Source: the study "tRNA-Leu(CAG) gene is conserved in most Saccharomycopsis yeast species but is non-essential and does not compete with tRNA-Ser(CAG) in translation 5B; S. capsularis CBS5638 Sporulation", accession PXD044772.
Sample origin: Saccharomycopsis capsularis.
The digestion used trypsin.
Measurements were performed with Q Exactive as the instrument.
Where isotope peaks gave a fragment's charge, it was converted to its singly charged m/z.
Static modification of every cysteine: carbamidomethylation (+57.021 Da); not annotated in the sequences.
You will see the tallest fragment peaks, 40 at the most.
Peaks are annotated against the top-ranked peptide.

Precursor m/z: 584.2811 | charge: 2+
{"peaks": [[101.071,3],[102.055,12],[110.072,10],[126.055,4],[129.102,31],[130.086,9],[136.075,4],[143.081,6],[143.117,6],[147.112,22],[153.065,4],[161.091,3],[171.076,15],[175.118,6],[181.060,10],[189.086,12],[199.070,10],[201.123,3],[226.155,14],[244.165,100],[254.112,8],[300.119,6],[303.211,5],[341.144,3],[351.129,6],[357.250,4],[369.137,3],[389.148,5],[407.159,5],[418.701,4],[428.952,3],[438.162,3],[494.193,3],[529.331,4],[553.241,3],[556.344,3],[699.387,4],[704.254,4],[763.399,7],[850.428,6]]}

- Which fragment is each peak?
  102.055: a1; 129.102: y1-H2O; 130.086: y1-NH3; 147.112: y1; 189.086: a2; 199.070: b2-H2O; 226.155: y2-H2O; 244.165: y2; 300.119: b3-H2O; 357.250: y3; 407.159: int(SM[Oxidation]TA); 529.331: y5; 763.399: y7; 850.428: y8

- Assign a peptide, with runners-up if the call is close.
  ESTSSM[Oxidation]TAIPK (confident)